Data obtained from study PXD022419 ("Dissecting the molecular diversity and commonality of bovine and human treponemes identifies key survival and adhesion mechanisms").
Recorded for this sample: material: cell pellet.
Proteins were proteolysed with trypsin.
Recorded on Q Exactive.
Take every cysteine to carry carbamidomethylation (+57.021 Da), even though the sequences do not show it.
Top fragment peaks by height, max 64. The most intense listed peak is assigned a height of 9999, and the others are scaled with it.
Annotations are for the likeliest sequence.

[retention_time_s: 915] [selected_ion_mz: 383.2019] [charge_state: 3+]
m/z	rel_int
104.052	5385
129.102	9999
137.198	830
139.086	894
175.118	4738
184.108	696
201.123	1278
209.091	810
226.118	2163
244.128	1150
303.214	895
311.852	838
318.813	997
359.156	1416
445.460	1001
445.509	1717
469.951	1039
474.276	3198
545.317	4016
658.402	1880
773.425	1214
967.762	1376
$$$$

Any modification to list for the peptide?
Negative.

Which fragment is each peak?
104.052 is Imm-M, 175.118 is y1, 545.317 is y5, 474.276 is y4, 658.402 is y6, 359.156 is internal DKD, 773.425 is y7, 244.128 is internal DK, 303.214 is y2

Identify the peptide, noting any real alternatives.
MDKDIAGNKR [confident]